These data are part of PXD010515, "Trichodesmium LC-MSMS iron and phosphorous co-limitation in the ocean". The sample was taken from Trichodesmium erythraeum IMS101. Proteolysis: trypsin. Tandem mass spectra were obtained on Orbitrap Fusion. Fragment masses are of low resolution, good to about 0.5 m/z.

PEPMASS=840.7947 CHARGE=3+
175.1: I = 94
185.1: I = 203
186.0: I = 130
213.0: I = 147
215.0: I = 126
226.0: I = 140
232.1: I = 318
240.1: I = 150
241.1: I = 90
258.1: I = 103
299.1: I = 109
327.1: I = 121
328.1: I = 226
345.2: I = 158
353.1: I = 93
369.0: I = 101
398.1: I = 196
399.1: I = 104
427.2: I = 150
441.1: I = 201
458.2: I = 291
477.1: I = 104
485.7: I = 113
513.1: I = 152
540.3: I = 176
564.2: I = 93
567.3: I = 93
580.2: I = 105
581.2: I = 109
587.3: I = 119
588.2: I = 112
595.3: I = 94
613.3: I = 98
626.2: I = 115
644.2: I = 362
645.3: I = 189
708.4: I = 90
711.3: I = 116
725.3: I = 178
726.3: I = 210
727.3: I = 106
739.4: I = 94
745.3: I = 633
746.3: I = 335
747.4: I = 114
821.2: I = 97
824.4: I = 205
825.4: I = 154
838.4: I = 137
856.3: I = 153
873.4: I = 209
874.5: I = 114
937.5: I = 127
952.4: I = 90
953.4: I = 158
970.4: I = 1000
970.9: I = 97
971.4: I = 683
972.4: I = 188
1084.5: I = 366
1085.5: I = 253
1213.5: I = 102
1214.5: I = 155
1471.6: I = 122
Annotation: 175.1 y1, 185.1 a2, 213.0 b2, 215.0 y2-NH3, 232.1 y2, 327.1 y3-H2O, 328.1 y3-NH3, 345.2 y3, 398.1 b4, 458.2 y4, 485.7 y9++, 587.3 y5, 626.2 y6-H2O, 644.2 y6, 645.3 y6 13C, 725.3 b7, 745.3 y7, 746.3 y7 13C, 824.4 b8, 873.4 y8, 874.5 y8 13C, 937.5 b9, 952.4 y9-H2O, 953.4 y9-NH3, 970.4 y9, 1084.5 y10, 1085.5 y10 13C, 1213.5 y11
Possible peptides:
  LVGQLVDVLIEQENPQTGELIGR | 99%
Modified residues: none
Molecular formula: C110H186N30O37
Theoretical neutral mass: 2519.3595 Da
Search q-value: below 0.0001
Species: Trichodesmium erythraeum
Precursor neutral mass: 2519.362 Da
Residues whose order the peaks leave open: L1-V2, G3-Q4, L5-D7, I10-Q12